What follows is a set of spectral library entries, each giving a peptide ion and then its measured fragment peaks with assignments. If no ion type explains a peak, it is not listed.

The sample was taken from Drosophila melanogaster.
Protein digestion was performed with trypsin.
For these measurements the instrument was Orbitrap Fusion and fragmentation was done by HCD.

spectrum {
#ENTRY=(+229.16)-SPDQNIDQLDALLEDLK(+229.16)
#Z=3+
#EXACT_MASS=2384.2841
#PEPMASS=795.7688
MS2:
200.139  3.78 (internal NI-CO);
215.139  3.27 (internal LE-CO);
225.123  3.55 (internal LE-H2O);
228.134  4.11 (internal NI);
229.118  10.12 (internal ID);
230.170  29.27 (cleaved tag);
243.134  3.47 (internal LE);
244.093  23.25 (internal DQ);
289.207  3.23 (a1);
300.155  8.42 (internal LDA);
317.202  24.83 (b1);
340.150  7.53 (internal LED-H2O);
343.161  3.43 (internal NID);
357.177  15.08 (internal IDQ);
358.161  5.02 (internal LED);
376.275  64.60 (y1);
472.203  12.25 (internal DQLD);
489.359  74.12 (y2);
529.282  49.27 (b3);
604.387  52.69 (y3);
657.340  44.41 (b4);
683.299  4.58 (internal PDQNID);
715.419  10.94 (y4-H2O);
733.429  72.12 (y4);
743.386  6.65 (a5);
754.356  6.72 (b5-NH3);
771.383  100.00 (b5);
846.513  54.88 (y5);
856.472  15.61 (y13-NH3^2);
884.467  57.76 (b6);
959.598  13.89 (y6);
982.468  3.43 (b7-NH3);
999.494  50.34 (b7);
1030.635  7.82 (y7);
1099.557  3.51 (a8);
1127.553  28.76 (b8);
1145.661  10.96 (y8);
1240.637  3.01 (b9);
1355.664  9.45 (b10);
1426.701  7.29 (b11)
}
Confidence: very high, 99%

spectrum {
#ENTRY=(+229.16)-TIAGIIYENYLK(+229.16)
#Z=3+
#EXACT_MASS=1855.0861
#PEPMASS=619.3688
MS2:
136.076  53.91 (imm(Y));
226.082  3.25 (internal EN-H2O);
230.170  29.47 (cleaved tag);
244.093  2.94 (internal EN);
249.159  6.27 (internal IY-CO);
265.118  5.63 (internal YE-CO);
277.154  2.44 (internal IY);
293.113  11.13 (internal YE);
331.217  5.80 (b1);
376.275  64.06 (y1);
407.156  5.43 (internal YEN);
416.307  2.51 (a2);
444.301  8.61 (b2);
489.359  56.64 (y2);
515.339  11.46 (b3);
572.360  66.65 (b4);
652.423  19.86 (y3);
657.449  21.80 (a5);
685.444  100.00 (b5);
749.439  7.26 (y4-NH3);
766.466  20.56 (y4);
770.534  3.78 (a6);
798.528  62.50 (b6);
877.498  3.96 (y5-H2O);
878.481  8.44 (y5-NH3);
895.509  8.83 (y5);
961.592  8.56 (b7);
1041.545  5.24 (y6-NH3);
1058.571  5.53 (y6);
1090.633  5.14 (b8);
1204.674  3.49 (b9)
}
Confidence: very high, 99%

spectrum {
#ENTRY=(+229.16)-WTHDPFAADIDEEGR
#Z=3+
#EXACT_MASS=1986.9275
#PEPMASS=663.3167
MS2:
120.081  7.27 (imm(F));
158.092  4.95 (y1-NH3);
175.119  7.57 (y1);
185.092  3.54 (internal DP-CO);
201.123  3.27 (internal DI-CO);
213.087  3.70 (internal DP);
215.114  3.03 (y2-NH3);
217.133  31.45 (internal PF-CO);
229.118  2.57 (internal DI);
230.170  23.75 (cleaved tag);
232.140  17.53 (y2);
245.077  3.98 (internal DE);
245.128  13.99 (internal PF);
253.093  5.76 (internal HD);
258.108  3.01 (internal AAD);
316.165  9.64 (internal PFA);
318.676  2.69 (b3-H2O^2);
327.681  18.55 (b3^2);
354.140  3.19 (internal THD);
360.155  3.04 (internal DPF);
361.183  10.77 (y3);
374.119  2.22 (internal DEE);
376.190  2.42 (b4-H2O^2);
385.195  100.00 (b4^2);
388.254  5.25 (a1);
416.249  18.08 (b1);
433.721  20.09 (b5^2);
472.215  4.19 (y4-H2O);
489.302  4.84 (a2);
490.225  32.15 (y4);
499.286  7.21 (b2-H2O);
502.229  5.43 (internal PFAAD);
507.255  9.12 (b6^2);
517.297  35.64 (b2);
542.774  4.19 (b7^2);
588.226  3.03 (y5-NH3);
605.253  17.50 (y5);
626.362  6.95 (a3);
635.806  3.16 (b9^2);
654.356  14.29 (b3);
718.337  41.46 (y6);
769.383  77.93 (b4);
816.336  2.28 (y7-NH3);
833.364  25.42 (y7);
904.401  39.48 (y8);
975.438  50.10 (y9);
1122.506  18.59 (y10);
1219.559  18.55 (y11)
}
Confidence: very high, 99%

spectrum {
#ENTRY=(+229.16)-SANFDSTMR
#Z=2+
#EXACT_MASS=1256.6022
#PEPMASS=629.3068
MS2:
120.081  7.67 (imm(F));
158.092  11.82 (y1-NH3);
175.119  51.05 (y1);
205.101  3.93 (internal TM-CO);
230.170  55.03 (cleaved tag);
233.095  3.07 (internal TM);
263.102  2.71 (internal FD);
289.133  19.69 (y2-NH3);
289.207  8.10 (a1);
306.159  6.90 (y2);
317.202  17.73 (b1);
360.244  6.10 (a2);
388.239  13.08 (b2);
390.180  5.06 (y3-NH3);
407.207  4.23 (y3);
474.287  4.77 (a3);
476.228  5.40 (y4-H2O);
477.213  4.81 (y4-NH3);
494.239  100.00 (y4);
502.282  35.82 (b3);
592.239  3.32 (y5-NH3);
609.266  6.15 (y5);
620.303  12.85 (prec-H2O^2);
621.356  9.32 (a4);
649.351  16.95 (b4);
747.350  3.33 (b5-NH3);
756.335  6.48 (y6);
764.378  86.09 (b5);
823.416  4.43 (a6);
833.399  11.15 (b6-H2O);
851.410  22.65 (b6);
853.351  4.36 (y7-NH3);
870.378  8.16 (y7);
924.463  10.11 (a7);
934.447  13.30 (b7-H2O);
941.415  14.78 (y8);
952.458  22.19 (b7)
}
Confidence: very high, 99%